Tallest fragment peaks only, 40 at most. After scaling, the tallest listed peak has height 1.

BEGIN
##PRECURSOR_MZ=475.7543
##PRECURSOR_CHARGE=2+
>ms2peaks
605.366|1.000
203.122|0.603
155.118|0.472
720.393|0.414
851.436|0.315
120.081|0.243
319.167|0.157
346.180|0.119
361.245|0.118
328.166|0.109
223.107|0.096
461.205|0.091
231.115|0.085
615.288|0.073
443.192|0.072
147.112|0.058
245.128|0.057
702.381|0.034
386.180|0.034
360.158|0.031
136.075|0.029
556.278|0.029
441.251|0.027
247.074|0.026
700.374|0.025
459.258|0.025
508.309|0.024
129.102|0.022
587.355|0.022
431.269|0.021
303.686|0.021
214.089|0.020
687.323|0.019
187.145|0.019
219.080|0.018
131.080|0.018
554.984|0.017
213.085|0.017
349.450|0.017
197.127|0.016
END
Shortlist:
* VMDPFTIK | 99%
Molecular formula: C44H71N9O12S; Monoisotopic mass: 949.4943 Da; Mass error: -0.3 ppm; Cleavages seen: 6 of 7; Protein: transketolase (LOC113499721, A0A7E5W6G7); Organism: Trichoplusia ni; Precursor neutral mass: 949.494 Da
Assigned peaks:
147.112 → y1
361.245 → y3
508.309 → y4
605.366 → y5
720.393 → y6
851.436 → y7
231.115 → b2
443.192 → b4
129.102 → y1-H2O
587.355 → y5-H2O
702.381 → y6-H2O
203.122 → a2
213.085 → int. DP
219.080 → int. MD-CO
245.128 → int. PF
247.074 → int. MD
360.158 → int. DPF
459.258 → int. PFTI
461.205 → int. DPFT
120.081 → immonium F

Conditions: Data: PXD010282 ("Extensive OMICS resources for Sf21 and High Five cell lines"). Species in the dataset: Spodoptera frugiperda and Trichoplusia ni. Protein cleavage by trypsin. Multiply charged fragments may be listed at their singly charged m/z, since the data were charge-deconvoluted.